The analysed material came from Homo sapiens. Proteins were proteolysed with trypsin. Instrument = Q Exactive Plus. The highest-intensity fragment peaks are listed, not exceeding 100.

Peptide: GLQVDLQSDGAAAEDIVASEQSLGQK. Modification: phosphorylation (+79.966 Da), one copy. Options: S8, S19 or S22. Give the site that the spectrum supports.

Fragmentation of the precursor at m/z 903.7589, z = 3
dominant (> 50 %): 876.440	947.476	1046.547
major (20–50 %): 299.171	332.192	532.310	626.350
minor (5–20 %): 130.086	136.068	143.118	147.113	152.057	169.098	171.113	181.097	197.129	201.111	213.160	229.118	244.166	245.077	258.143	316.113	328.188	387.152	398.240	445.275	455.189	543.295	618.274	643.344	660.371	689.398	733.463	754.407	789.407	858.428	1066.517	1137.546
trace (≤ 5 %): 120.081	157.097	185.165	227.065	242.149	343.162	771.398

Fits S8, not S19: y8 at 876.440, y9 at 947.476 and y10 at 1046.547. S8 fits y8 at 876.440, y9 at 947.476 and y10 at 1046.547; the alternative, S22, fails to. The modification is assigned to S8: GLQVDLQS(+79.97)DGAAAEDIVASEQSLGQK.

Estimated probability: 99%
Fragment annotation: y9 at 947.476, y8 at 876.440, y10 at 1046.547, y3 at 332.192, b3 at 299.171, y5 at 532.310, b6 at 626.350, y7 at 789.407, b11-H3PO4 at 1066.517, y4 at 445.275, AED internal at 316.113, y1 at 147.113, b2 at 171.113, y6 at 660.371, b12-H3PO4 at 1137.546, b7 at 754.407, b4 at 398.240, a2 at 143.118, y6-NH3 at 643.344, ED internal at 245.077, y2-NH3 at 258.143, AAED internal at 387.152, y1-NH3 at 130.086, y8-H2O at 858.428, VDL internal at 328.188, DL internal at 229.118, IV internal at 213.160, QVD internal at 343.162, y7-H2O at 771.398, ED-H2O internal at 227.065, LQ internal at 242.149, IV-CO internal at 185.165